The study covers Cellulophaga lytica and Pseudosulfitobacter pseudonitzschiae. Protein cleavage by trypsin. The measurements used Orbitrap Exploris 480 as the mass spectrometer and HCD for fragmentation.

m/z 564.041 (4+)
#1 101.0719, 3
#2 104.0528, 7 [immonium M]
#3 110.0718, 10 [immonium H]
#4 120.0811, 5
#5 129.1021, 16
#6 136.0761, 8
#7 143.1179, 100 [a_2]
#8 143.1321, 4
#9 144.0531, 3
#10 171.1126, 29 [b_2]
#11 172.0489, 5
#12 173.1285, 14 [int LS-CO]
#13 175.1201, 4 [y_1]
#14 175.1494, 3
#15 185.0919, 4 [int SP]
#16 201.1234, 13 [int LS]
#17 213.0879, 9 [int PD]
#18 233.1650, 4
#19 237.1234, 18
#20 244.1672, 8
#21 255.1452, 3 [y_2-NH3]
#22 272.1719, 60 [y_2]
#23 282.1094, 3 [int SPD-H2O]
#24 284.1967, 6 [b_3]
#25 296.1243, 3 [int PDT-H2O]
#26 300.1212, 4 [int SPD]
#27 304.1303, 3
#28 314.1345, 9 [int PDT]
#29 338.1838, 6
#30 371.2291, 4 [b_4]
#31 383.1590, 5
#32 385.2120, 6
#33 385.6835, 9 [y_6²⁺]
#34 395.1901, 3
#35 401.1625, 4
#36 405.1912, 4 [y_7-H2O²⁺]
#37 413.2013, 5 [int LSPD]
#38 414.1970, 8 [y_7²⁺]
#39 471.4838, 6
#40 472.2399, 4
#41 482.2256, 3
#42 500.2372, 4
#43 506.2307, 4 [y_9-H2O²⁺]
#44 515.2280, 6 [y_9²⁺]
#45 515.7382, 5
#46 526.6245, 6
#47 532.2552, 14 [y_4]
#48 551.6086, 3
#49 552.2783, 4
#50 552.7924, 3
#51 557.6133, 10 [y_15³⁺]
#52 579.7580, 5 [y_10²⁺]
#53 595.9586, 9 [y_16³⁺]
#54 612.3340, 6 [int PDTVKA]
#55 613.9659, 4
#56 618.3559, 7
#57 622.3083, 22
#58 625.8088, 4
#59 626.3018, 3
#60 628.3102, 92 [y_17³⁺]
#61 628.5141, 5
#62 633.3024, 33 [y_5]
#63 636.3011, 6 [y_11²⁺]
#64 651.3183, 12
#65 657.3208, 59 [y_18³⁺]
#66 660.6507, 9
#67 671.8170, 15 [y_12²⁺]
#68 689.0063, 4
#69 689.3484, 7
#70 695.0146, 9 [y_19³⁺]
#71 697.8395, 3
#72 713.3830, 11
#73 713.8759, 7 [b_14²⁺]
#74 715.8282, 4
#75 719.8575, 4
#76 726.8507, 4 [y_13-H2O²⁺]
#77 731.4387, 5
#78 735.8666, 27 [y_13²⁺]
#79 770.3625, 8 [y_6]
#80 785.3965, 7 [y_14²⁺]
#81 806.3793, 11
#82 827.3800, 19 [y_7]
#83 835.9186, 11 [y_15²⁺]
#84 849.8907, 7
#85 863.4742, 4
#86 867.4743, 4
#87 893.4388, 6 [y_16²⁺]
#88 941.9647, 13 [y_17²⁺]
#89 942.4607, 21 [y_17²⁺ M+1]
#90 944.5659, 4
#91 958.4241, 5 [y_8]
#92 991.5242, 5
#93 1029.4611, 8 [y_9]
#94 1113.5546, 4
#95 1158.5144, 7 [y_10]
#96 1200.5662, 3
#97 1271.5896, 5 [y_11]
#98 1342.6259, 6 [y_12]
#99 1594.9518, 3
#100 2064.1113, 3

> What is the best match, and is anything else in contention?
GLLSPDTVKALEAMGHTMEPR
Confidence in the match: 0.99

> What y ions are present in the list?
y1, y2, y4, y5, y6, y7, y8, y9, y10, y11, y12, y13, y14, y15, y16, y17, y18 and y19.

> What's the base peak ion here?
The ion a_2 accounts for m/z 143.1179: the first 2 residues (GL), charge 1+, minus CO.

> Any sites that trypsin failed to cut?
1 missed: after K9.